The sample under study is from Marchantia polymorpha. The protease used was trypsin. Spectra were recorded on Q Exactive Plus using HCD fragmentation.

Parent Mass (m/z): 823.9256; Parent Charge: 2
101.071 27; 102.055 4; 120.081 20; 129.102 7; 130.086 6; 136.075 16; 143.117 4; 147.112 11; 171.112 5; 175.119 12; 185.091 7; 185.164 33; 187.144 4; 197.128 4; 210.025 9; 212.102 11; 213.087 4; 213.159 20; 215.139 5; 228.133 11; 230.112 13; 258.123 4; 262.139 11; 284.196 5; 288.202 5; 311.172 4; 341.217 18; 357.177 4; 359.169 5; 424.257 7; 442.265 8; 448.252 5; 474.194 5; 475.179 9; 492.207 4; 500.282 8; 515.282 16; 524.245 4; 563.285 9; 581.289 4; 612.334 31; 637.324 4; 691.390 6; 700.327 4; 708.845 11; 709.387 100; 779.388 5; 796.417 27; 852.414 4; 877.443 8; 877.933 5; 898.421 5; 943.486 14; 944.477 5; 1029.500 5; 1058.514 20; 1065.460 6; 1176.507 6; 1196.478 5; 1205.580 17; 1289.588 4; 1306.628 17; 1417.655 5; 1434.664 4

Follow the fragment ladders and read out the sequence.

The precursor ion (m/z 823.9256, charge 2+) has a neutral mass of 1645.837 Da.

In the y series, reading runs from the C-terminus and begins at water plus a proton (19.018):
y1 147.112: +128.094 = K
y2 262.139: +115.027 = D
y? 515.282: +253.143 = a gap that could be P + R
y? 612.334: +97.052 = P
y? 709.387: +97.053 = P
y? 796.417: +87.030 = S
y? 943.486: +147.069 = F
y? 1058.514: +115.028 = D
y? 1205.580: +147.066 = F
y? 1306.628: +101.048 = T
From the last y ion to the whole peptide (MH+): 340.22 = residues left unassigned

b series from the N-terminal end, starting value H+ (1.007):
b2 213.159: +212.152 = a gap that could be L/I + V
b3 341.217: +128.058 = Q
b4 442.265: +101.048 = T

Partial sequence: <212.152>QTFDFSPP<253.143>DK.

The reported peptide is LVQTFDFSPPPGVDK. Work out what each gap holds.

Gap 212.152 -> LV (212.152)
Gap 253.143 -> PGV (253.143)
The peptide's calculated mass is 1645.835 Da.

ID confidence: very strong, 99%
Fragment assignments: Imm-Q = 101.071, Imm-F = 120.081, y1-H2O = 129.102, y1-NH3 = 130.086, y1 = 147.112, internal SP = 185.091, a2 = 185.164, internal QT-H2O = 212.102, b2 = 213.159, internal VQ = 228.133, internal QT = 230.112, y2 = 262.139, b3 = 341.217, b4-H2O = 424.257, b4 = 442.265, internal PPPGV = 448.252, internal QTFD = 492.207, y5 = 515.282, internal PPPGVD = 563.285, y6 = 612.334, y13-H2O++ = 708.845, y7 = 709.387, y8-NH3 = 779.388, y8 = 796.417, y9 = 943.486, y10 = 1058.514, y11 = 1205.580, y12 = 1306.628, y13-NH3 = 1417.655